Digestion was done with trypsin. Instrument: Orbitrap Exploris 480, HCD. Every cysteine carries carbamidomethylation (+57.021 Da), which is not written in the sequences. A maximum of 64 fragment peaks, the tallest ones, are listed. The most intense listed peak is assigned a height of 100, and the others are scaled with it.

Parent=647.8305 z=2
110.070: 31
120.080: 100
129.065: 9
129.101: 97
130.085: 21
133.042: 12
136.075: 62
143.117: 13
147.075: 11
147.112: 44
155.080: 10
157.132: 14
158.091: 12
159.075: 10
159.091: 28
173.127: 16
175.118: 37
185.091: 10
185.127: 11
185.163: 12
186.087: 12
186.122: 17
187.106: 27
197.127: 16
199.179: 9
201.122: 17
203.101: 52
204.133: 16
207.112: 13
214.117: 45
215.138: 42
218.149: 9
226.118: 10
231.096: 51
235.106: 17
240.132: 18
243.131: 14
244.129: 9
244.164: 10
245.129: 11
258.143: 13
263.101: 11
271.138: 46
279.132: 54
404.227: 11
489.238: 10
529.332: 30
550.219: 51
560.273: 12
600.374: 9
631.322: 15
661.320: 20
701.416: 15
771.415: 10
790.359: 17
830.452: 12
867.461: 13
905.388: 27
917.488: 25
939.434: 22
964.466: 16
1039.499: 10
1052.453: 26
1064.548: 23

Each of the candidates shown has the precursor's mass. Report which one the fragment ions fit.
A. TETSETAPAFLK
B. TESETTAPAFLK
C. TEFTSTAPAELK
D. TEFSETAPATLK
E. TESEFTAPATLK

D, namely TEFSETAPATLK. Matched b and y ion counts: 3 for A, 3 for B, 4 for C, 8 for D and 6 for E.

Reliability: confident, 99%
Identified fragments:
120.080 imm. F
129.101 y(1)-H2O
130.085 y(1)-NH3
147.112 y(1)
203.101 a(2)
231.096 b(2)
240.132 APA internal
529.332 y(5)
600.374 y(6)
701.416 y(7)
830.452 y(8)
917.488 y(9)
1064.548 y(10)